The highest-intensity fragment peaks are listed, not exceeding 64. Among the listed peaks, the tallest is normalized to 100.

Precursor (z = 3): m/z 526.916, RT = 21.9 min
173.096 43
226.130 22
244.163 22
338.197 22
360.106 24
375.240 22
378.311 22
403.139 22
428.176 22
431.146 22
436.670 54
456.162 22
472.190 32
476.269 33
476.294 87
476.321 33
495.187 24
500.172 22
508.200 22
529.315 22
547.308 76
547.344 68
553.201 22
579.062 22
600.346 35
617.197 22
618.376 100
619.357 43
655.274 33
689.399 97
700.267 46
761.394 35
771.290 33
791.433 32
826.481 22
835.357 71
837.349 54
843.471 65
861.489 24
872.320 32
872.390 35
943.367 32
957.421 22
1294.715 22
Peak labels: 618.376: y6 | 689.399: y7 | 476.294: y4 | 547.308: y5 | 843.471: y9-H2O | 700.267: b7-H2O | 173.096: b2 | 600.346: y6-H2O | 771.290: b8-H2O | 872.320: b9-H2O | 943.367: b10-H2O | 360.106: internal DDE | 861.489: y9 | 456.162: b5-H2O | 226.130: b3-H2O | 375.240: y3 | 431.146: internal ADDE | 529.315: y5-H2O
Best hit: ATADDEDATAAATTVR
Reliability: probable, 90%
PTMs: none | Molecular formula: C62H103N19O29 | Calculated mass: 1577.7169 Da | Matched intensity: 49% | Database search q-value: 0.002 | Protein match: Mitochondrial import receptor subunit TOM7-1 (TOM7-1_0, A0A3L6DU03) | Species: Zea mays

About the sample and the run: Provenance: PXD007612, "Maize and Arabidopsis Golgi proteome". The study's record names Arabidopsis thaliana and Zea mays. Proteolytic enzyme: trypsin. Analysis was carried out on TripleTOF 5600.